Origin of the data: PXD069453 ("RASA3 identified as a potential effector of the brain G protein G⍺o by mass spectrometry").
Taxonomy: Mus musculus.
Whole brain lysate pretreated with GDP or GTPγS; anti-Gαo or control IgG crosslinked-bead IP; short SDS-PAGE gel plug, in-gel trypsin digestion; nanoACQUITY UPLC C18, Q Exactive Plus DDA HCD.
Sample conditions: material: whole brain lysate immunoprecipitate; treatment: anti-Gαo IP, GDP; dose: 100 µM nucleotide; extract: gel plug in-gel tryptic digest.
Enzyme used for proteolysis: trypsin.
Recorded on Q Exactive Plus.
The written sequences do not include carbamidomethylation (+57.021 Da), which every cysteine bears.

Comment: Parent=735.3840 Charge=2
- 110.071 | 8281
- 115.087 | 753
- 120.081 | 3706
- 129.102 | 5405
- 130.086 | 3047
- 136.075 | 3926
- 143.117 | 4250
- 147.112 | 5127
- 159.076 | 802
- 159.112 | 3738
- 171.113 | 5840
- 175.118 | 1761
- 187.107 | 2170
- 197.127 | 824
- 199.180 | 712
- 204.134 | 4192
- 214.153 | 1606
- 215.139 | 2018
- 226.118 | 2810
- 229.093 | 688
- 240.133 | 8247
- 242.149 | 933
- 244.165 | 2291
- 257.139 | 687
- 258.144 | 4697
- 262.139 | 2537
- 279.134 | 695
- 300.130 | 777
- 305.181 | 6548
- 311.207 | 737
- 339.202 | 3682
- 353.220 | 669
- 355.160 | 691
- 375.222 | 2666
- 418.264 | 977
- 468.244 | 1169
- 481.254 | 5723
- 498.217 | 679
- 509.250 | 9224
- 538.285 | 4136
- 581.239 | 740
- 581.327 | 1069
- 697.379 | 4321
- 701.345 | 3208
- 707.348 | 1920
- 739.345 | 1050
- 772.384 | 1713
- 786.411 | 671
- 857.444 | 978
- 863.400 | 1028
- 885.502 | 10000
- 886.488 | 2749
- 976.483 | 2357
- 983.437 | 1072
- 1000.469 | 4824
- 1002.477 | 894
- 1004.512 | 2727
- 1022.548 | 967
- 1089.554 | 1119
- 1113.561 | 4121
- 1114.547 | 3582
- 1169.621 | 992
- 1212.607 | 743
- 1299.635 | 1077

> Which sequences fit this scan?
1) VASVLNNAYYLDK, probability 0.99

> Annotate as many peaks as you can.
y1-H2O+ (129.102); y1-NH3+ (130.086); imm. Y (136.075); a2+ (143.117); y1+ (147.112); b2+ (171.113); b3-H2O+ (240.133); b3+ (258.144); y2+ (262.139); NNA internal (300.130); b4-H2O+ (339.202); y3+ (375.222); y4+ (538.285); y5+ (701.345); y6+ (772.384); y8-NH3+ (983.437); y8+ (1000.469); y9+ (1113.561); y10+ (1212.607); y11+ (1299.635)

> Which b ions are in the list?
b2 and b3.

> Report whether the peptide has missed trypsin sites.
Zero missed sites.